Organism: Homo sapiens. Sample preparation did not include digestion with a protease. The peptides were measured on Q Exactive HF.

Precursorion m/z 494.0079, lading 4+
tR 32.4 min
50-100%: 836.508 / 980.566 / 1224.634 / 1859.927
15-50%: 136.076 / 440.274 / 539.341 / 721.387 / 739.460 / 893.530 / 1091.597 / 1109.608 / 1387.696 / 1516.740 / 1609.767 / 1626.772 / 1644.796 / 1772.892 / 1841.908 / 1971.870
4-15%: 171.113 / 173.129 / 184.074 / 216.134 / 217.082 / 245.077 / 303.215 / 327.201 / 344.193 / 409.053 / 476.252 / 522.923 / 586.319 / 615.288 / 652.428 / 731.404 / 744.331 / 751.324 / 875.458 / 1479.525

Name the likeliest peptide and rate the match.
1. ISKQEYDESGPSIVHRK	99%

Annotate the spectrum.
136.08	immonium Y
173.13	a2
216.13	SK internal
217.08	ES internal
245.08	DE internal
303.22	y2
344.19	SKQ internal
440.27	y3
539.34	y4
586.32	b5
652.43	y5
739.46	y6
836.51	y7
893.53	y8
980.57	y9
1091.60	y10-H2O
1109.61	y10
1224.63	y11
1387.70	y12
1516.74	y13
1644.80	y14
1772.89	y15
1841.91	y16-H2O
1859.93	y16

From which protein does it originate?
Actin, cytoplasmic 2 (ACTG1, P63261), residues 357 to 373; it is shared, with other genes numbering 6.